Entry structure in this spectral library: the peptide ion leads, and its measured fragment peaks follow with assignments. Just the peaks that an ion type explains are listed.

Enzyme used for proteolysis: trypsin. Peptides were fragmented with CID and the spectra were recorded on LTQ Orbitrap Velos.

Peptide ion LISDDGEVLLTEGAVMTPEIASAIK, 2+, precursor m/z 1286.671
picco 489.303: 3 y5 | picco 602.389: 3 y6 | picco 811.382: 8 b8-18
picco 828.479: 85 y8 | picco 924.467: 7 b9-18 | picco 929.527: 87 y9
picco 942.476: 19 b9 | picco 1037.551: 5 b10-18 | picco 1055.563: 19 b10
picco 1060.570: 100 y10 | picco 1138.597: 9 b11-18 | picco 1141.623: 3 y11-18
picco 1156.613: 8 b11 | picco 1159.635: 56 y11 | picco 1173.584: 9 y23^2
picco 1230.674: 17 y12 | picco 1267.639: 18 b12-18 | picco 1342.659: 5 b13
picco 1395.698: 10 b14-18 | picco 1399.708: 6 y14-17 | picco 1413.707: 27 b14
picco 1416.734: 25 y14 | picco 1494.760: 15 b15-18 | picco 1499.775: 3 y15-18
picco 1512.774: 54 b15 | picco 1517.781: 48 y15 | picco 1625.811: 11 b16-18
picco 1630.869: 23 y16 | picco 1643.812: 30 b16 | picco 1726.845: 12 b17-18
picco 1743.949: 17 y17 | picco 1843.020: 5 y18
Confidence: 99%

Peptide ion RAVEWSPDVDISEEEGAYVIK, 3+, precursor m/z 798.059
picco 359.264: 25 y3 | picco 405.195: 17 b7-17^2 | picco 522.328: 62 y4
picco 578.280: 23 b10^2 | picco 634.810: 47 b11^2 | picco 650.387: 60 y6
picco 729.361: 29 b6 | picco 733.842: 20 b13-18^2 | picco 742.847: 39 b13^2
picco 779.434: 35 y7 | picco 871.897: 62 b15^2 | picco 900.408: 14 b16^2
picco 908.470: 27 y8 | picco 935.921: 60 b17^2 | picco 968.959: 33 y17^2
picco 1017.459: 70 b18^2 | picco 1037.514: 18 y9 | picco 1066.990: 60 b19^2
picco 1123.534: 100 b20^2
Confidence: 99%